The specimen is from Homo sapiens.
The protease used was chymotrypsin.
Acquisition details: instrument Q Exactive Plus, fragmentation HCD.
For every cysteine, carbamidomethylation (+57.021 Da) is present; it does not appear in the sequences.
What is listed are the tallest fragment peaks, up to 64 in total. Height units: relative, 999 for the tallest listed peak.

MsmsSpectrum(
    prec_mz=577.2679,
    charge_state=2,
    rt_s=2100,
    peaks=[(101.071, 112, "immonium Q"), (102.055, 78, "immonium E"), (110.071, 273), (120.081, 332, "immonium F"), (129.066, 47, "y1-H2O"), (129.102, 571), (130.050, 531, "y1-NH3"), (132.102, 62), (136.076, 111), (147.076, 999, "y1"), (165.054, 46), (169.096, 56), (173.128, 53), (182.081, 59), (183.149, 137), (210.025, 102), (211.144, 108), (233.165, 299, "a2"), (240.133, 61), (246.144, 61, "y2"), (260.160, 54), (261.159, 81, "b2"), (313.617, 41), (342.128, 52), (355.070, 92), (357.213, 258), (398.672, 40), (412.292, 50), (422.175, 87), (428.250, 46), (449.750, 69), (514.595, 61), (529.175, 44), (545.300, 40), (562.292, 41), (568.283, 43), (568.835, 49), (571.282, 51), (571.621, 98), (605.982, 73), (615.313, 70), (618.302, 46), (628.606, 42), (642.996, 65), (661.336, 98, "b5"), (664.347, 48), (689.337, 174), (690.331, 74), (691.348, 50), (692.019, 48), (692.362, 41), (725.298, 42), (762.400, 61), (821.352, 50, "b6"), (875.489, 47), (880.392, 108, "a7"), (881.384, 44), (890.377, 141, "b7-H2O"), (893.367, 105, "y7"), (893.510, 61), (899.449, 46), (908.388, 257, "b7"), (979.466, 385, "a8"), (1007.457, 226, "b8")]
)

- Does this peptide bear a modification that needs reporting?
  No, none.

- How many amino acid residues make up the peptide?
  Residues: 9.

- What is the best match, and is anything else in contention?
  LFERDCSVQ - 99%

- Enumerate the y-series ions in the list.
  y1, y2 and y7.

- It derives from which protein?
  Methylcrotonoyl-CoA carboxylase subunit alpha, mitochondrial (MCCC1, Q96RQ3), residues 271 to 279.

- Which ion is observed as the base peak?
  m/z 147.076 corresponds to y1, i.e. the last residue (Q), charge 1+.